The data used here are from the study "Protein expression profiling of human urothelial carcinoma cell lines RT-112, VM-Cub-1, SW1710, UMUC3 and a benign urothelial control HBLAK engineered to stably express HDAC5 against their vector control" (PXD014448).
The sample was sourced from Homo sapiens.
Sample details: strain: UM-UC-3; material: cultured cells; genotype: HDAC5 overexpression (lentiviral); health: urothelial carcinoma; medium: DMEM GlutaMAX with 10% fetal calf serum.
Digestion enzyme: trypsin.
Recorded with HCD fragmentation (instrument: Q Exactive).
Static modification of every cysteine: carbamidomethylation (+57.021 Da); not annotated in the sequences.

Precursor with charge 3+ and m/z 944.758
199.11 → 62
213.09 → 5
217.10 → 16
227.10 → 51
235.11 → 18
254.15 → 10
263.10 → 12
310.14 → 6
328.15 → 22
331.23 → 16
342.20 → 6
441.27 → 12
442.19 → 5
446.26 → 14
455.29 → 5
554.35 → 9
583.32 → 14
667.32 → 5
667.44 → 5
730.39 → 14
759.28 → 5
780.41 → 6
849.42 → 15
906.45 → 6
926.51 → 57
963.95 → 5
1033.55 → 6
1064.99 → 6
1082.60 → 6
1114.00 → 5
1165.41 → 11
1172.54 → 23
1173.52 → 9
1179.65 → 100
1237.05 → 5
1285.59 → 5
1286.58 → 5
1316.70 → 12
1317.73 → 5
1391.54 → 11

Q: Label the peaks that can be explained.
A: 199.11 -> internal PE-28 | 213.09 -> internal DP | 227.10 -> internal PE | 235.11 -> a2 | 254.15 -> internal PGV | 263.10 -> b2 | 310.14 -> internal PET-18 | 328.15 -> internal PET | 331.23 -> y3 | 442.19 -> internal PETN | 446.26 -> y4 | 583.32 -> y5 | 667.32 -> internal PVFHDA | 730.39 -> y6 | 906.45 -> y16^2 | 926.51 -> y8 | 963.95 -> y17^2 | 1064.99 -> y19^2 | 1082.60 -> y10 | 1172.54 -> y21^2 | 1179.65 -> y11 | 1237.05 -> y22^2 | 1285.59 -> y23^2 | 1316.70 -> y12

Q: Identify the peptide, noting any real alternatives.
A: FDPETNSDDACTYHPGVPVFHDALK, almost certain